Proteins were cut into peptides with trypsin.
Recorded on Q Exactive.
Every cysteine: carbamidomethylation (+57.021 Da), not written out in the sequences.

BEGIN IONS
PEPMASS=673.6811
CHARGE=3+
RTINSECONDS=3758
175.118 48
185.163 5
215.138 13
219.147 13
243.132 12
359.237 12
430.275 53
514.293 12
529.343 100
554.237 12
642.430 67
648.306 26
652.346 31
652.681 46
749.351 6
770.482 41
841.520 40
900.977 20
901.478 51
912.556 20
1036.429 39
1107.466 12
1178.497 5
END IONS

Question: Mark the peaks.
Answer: {"175.12": "y1", "359.24": "y3", "430.28": "y4", "529.34": "y5", "554.24": "b10(2+)", "642.43": "y6", "648.31": "b5", "749.35": "b6", "770.48": "y7", "841.52": "y8", "912.56": "y9", "1036.43": "b9", "1107.47": "b10", "1178.50": "b11"}

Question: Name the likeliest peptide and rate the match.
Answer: RNETFTGDDAAAQLVAALR (firm, 99%)

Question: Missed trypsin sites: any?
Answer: 1, C-terminal to R1.

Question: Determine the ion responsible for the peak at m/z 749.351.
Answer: The identity of the m/z 749.351 peak is b6: the first 6 residues (RNETFT), charge 1+.

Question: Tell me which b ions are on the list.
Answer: b5, b6, b9, b10 and b11.